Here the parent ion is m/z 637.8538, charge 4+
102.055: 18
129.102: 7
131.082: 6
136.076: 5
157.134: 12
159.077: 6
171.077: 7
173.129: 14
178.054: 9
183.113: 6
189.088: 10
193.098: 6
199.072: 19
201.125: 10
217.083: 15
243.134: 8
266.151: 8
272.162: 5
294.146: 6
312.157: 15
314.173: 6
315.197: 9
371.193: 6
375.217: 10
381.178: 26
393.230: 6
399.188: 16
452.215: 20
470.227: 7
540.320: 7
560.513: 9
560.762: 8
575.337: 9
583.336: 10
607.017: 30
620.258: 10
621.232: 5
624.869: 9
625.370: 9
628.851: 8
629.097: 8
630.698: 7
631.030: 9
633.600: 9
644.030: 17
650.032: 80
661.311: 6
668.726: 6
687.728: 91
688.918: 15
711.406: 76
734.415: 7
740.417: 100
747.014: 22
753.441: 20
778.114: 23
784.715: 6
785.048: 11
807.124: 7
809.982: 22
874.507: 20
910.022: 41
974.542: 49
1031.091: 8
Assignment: ESLSAIEAELEKVAHQLQALRRG, 0.99
Molecular formula: C109H186N34O36
Intensity explained: 74%
Neutral mass: 2547.386 Da
Assignments: a1 (102.055) | int(SA-CO) (131.082) | int(SA) (159.077) | int(SL-CO) (173.129) | int(SL-H2O) (183.113) | a2 (189.088) | b2-H2O (199.072) | int(SL) (201.125) | b2 (217.083) | int(IE) (243.134) | int(LSA) (272.162) | b3-H2O (312.157) | int(AIE) (314.173) | b4-H2O (399.188) | b5-H2O (470.227) | y14+++ (540.320) | y10++ (575.337) | y15+++ (583.336) | y16+++ (607.017) | y11++ (624.869) | y11++ isotope (625.370) | prec-NH3++++ (633.600) | y17+++ (650.032) | y18+++ (687.728) | y12++ (688.918) | y19+++ (711.406) | y20+++ (740.417) | y13++ (753.441) | y21+++ (778.114) | y22+++ (807.124) | y14++ (809.982) | y15++ (874.507) | y16++ (910.022) | y17++ (974.542) | y18++ (1031.091)

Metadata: Derived from Homo sapiens. Human ileum-derived organoids with doxycycline-inducible NEUROG3 were differentiated into enteroendocrine cells to study prohormone processing. CRISPR-Cas9 knockouts of hormone-processing proteases (PCSK1, PCSK2, PCSK1/PCSK2, CPE, CPB1 and others) were compared with parental and wild-type sibling clones by peptidomics of intracellular lysates and stimulated secretomes, in technical triplicates. Conditions of this sample: genotype: wild type. These are peptides measured without any protease digest. Tandem mass spectra were obtained on Orbitrap Exploris 480.